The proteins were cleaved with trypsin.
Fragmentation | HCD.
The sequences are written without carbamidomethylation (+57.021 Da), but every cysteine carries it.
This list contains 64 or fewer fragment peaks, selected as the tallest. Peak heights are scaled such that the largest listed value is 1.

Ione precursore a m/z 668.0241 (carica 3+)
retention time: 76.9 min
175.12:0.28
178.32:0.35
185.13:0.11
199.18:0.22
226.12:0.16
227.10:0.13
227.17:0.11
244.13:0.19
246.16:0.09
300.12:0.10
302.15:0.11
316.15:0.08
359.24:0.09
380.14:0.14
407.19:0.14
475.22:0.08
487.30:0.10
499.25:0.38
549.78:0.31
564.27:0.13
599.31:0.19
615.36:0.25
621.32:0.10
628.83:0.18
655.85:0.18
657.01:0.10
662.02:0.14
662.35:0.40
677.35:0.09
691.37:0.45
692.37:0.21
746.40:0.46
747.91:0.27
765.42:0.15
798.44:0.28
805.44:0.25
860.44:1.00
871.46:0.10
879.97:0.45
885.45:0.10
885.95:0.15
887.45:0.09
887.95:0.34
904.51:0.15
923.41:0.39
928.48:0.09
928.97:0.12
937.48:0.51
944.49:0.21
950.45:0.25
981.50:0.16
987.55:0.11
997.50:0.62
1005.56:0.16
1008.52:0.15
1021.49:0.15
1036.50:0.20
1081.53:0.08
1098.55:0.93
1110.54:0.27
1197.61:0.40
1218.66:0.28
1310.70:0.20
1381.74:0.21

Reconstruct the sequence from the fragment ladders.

The precursor at m/z 668.0241, charge 3+, has a neutral mass of 2001.050 Da.

Series: y; read from: C-terminus; start: water plus a proton (19.018):
y1 175.12: +156.10 = R
y3 359.24: +184.12 = a gap that may be A + L/I (this step gives no order)
y4 487.30: +128.06 = Q
y5 615.36: +128.06 = Q
y6 746.40: +131.04 = M
y7 860.44: +114.04 = N
y8 997.50: +137.06 = H
y9 1098.55: +101.05 = T
y10 1197.61: +99.06 = V
y11 1310.70: +113.09 = L/I
y12 1381.74: +71.04 = A
Remaining mass between the last y ion and MH+: 620.32 = residues left unassigned

Reading the b ions from the N-terminus, with a proton (1.007) as the start:
b2 244.13: +243.12 = a gap that may be D + K, or R + S (this step gives no order)
b3 407.19: +163.06 = Y
b5 621.32: +214.13 = a gap that may be L/I + T (this step gives no order)
b6 692.37: +71.05 = A
b7 805.44: +113.07 = L/I
b8 904.51: +99.07 = V
b9 1005.56: +101.05 = T

Putting the steps together: <gap 243.12>Y<gap 214.13>ALVTHNMQQ<gap 184.12>R. This is not a full sequence. L stands for leucine or isoleucine, which have the same mass.

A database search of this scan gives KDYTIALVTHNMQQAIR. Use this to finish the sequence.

Gap 243.12 -> KD (243.122)
Gap 214.13 -> TI (214.132)
Gap 184.12 -> AI (184.121)
Total: 2001.047 Da calculated, 2001.050 Da from the precursor.

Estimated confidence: confident
Peak identities: 175.12 = y1, 185.13 = int. IA, 226.12 = b2-H2O, 227.10 = b2-NH3, 244.13 = b2, 359.24 = y3, 380.14 = int. DYT, 407.19 = b3, 487.30 = y4, 499.25 = y8(2+), 549.78 = y9(2+), 599.31 = y10(2+), 615.36 = y5, 621.32 = b5, 628.83 = b11(2+), 655.85 = y11(2+), 662.02 = parent-H2O(3+), 662.35 = parent-NH3(3+), 691.37 = y12(2+), 692.37 = b6, 746.40 = y6, 747.91 = y13(2+), 798.44 = y14(2+), 805.44 = b7, 860.44 = y7, 871.46 = y15-NH3(2+), 879.97 = y15(2+), 904.51 = b8, 928.48 = y16-H2O(2+), 928.97 = y16-NH3(2+), 937.48 = y16(2+), 987.55 = b9-H2O, 997.50 = y8, 1005.56 = b9, 1081.53 = y9-NH3, 1098.55 = y9, 1197.61 = y10, 1310.70 = y11, 1381.74 = y12